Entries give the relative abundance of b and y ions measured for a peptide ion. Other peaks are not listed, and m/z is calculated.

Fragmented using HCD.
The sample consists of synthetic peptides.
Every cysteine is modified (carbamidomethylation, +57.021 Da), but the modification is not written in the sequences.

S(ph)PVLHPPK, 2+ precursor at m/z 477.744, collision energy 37
147.113 170 y1
244.166 330 y2
341.218 999 y3
364.127 30 b3
394.245 70 y7^2+
478.277 80 y4
591.361 80 y5
690.430 70 y6
787.482 20 y7

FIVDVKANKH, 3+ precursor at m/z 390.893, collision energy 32
156.077 999 y1
261.160 100 b2
284.172 50 y2
299.177 100 y5^2+
348.711 160 y6^2+
398.215 60 y3
406.225 100 y7^2+
455.759 110 y8^2+
469.252 230 y4
512.301 20 y9^2+
597.347 220 y5
696.415 70 y6
773.456 20 b7
811.442 130 y7
910.510 20 y8

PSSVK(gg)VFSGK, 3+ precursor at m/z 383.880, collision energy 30
147.113 180 y1
185.092 170 b2
204.134 430 y2
219.621 40 y4^2+
269.155 10 y5^2+
272.124 190 b3
291.166 809 y3
307.169 80 b5^2+
371.193 230 b4
390.224 30 y6^2+
438.235 999 y4
439.758 10 y7^2+
537.303 529 y5
613.330 130 b5
712.399 30 b6
779.441 50 y6
878.509 10 y7

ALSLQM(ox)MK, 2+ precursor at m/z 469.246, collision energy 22
147.113 20 y1
185.128 350 b2
272.160 60 b3
377.185 110 y6^2+
425.189 40 y3
433.727 90 y7^2+
553.247 130 y4
666.331 120 y5
753.363 999 y6
866.447 10 y7

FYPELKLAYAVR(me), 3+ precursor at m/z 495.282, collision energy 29
189.135 60 y1
261.655 20 y4^2+
288.203 20 y2
311.139 70 b2
359.240 100 y3
417.763 40 y7^2+
446.252 20 b7^2+
474.305 110 y8^2+
522.303 160 y4
538.827 80 y9^2+
587.353 999 y10^2+
593.341 260 y5
668.885 40 y11^2+
706.425 330 y6
834.520 160 y7
947.604 130 y8
1076.646 30 y9

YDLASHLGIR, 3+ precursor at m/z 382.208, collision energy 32
175.119 330 y1
279.098 150 b2
288.203 40 y2
298.187 749 y5^2+
341.703 350 y6^2+
345.224 669 y3
377.222 380 y7^2+
392.182 40 b3
433.764 110 y8^2+
458.309 999 y4
491.277 90 y9^2+
595.367 460 y5
682.399 689 y6
753.437 629 y7

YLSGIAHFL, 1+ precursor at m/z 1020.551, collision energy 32
277.155 220 b2
279.170 150 y2
416.229 999 y3
421.208 260 b4
487.266 340 y4
534.292 120 b5
605.329 220 b6
742.388 829 b7
744.404 190 y7
889.457 300 b8

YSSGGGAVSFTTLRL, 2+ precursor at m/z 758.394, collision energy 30
132.102 70 y1
251.103 170 b2
288.203 70 y2
401.287 50 y3
502.335 120 y4
580.236 40 b7
603.382 170 y5
676.862 20 y14^2+
679.305 40 b8
692.846 20 b14^2+
750.451 230 y6
837.483 999 y7
936.551 440 y8
1007.588 170 y9
1064.610 190 y10
1121.631 240 y11
1178.653 340 y12
1265.685 270 y13
1352.717 110 y14

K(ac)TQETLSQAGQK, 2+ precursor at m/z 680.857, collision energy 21
147.113 200 y1
272.160 729 b2
275.171 60 y2
332.193 280 y3
400.219 260 b3
403.230 300 y4
529.262 410 b4
531.289 180 y5
545.280 200 y10^2+
618.321 849 y6
630.309 170 b5
731.405 440 y7
743.393 300 b6
830.425 60 b7
832.452 569 y8
958.484 120 b8
961.495 549 y9
1029.521 160 b9
1086.543 40 b10
1089.553 999 y10
1190.601 170 y11
1214.601 120 b11